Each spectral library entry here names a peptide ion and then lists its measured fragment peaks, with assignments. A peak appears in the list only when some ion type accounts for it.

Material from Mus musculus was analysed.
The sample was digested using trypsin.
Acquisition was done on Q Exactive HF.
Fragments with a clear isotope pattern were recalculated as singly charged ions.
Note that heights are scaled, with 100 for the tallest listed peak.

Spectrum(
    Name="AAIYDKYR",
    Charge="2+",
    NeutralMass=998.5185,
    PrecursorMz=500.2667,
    peak_list=[
    (115.087,37,"a2+"),
    (136.076,72,"imm(Y)"),
    (143.082,27,"b2+"),
    (175.119,33,"y1+"),
    (256.166,12,"b3+"),
    (429.231,10,"y6++"),
    (466.278,34,"y3+"),
    (581.305,46,"y4+"),
    (744.369,100,"y5+"),
    (857.453,25,"y6+")
]
)
How sure: 99%

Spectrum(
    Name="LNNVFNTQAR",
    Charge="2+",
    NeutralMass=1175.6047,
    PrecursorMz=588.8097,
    peak_list=[
    (120.081,29,"imm(F)"),
    (175.119,52,"y1+"),
    (200.140,24,"a2+"),
    (228.135,13,"b2+"),
    (246.156,10,"y2+"),
    (328.162,51,"internal NNV"),
    (342.178,10,"b3+"),
    (475.263,11,"y4+"),
    (736.373,100,"y6+")
]
)
How sure: 99%

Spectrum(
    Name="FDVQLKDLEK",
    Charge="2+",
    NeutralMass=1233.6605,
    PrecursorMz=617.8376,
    peak_list=[
    (101.072,17,"imm(Q)"),
    (120.081,100,"imm(F)"),
    (129.103,81,"y1-H2O+"),
    (130.087,38,"y1-NH3+"),
    (147.113,77,"y1+"),
    (187.108,13,"internal DV-CO"),
    (215.103,16,"internal DV"),
    (228.135,23,"internal VQ"),
    (235.108,23,"a2+"),
    (258.146,10,"y2-H2O+"),
    (263.103,82,"b2+"),
    (276.156,14,"y2+"),
    (343.162,7,"internal DVQ"),
    (362.172,7,"b3+"),
    (389.240,25,"y3+"),
    (428.252,13,"y7-H2O++"),
    (504.268,21,"y4+"),
    (544.306,8,"y9++"),
    (632.362,32,"y5+"),
    (745.448,45,"y6+"),
    (856.480,22,"y7-NH3+"),
    (873.505,23,"y7+"),
    (972.575,77,"y8+"),
    (1234.672,66,"prec+")
]
)
How sure: 99%

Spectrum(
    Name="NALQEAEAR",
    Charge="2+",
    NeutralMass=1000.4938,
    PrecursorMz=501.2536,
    peak_list=[
    (158.093,61,"a2+"),
    (175.119,30,"y1+"),
    (186.088,48,"b2+"),
    (246.157,35,"y2+"),
    (299.172,33,"b3+"),
    (446.238,27,"y4+"),
    (575.280,52,"y5+"),
    (686.311,18,"y6-NH3+"),
    (703.339,100,"y6+"),
    (816.423,65,"y7+")
]
)
How sure: 99%

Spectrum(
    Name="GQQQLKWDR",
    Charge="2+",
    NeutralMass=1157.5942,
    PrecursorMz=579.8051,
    peak_list=[
    (101.072,13,"imm(Q)"),
    (169.061,18,"b2-NH3+"),
    (175.120,59,"y1+"),
    (186.088,23,"b2+"),
    (290.147,10,"y2+"),
    (297.120,9,"b3-NH3+"),
    (314.147,8,"b3+"),
    (476.227,31,"y3+"),
    (478.260,12,"y7-H2O++"),
    (604.323,33,"y4+"),
    (717.406,30,"y5+"),
    (845.465,27,"y6+"),
    (956.496,24,"y7-NH3+"),
    (973.524,36,"y7+"),
    (1158.607,100,"prec+")
]
)
How sure: 99%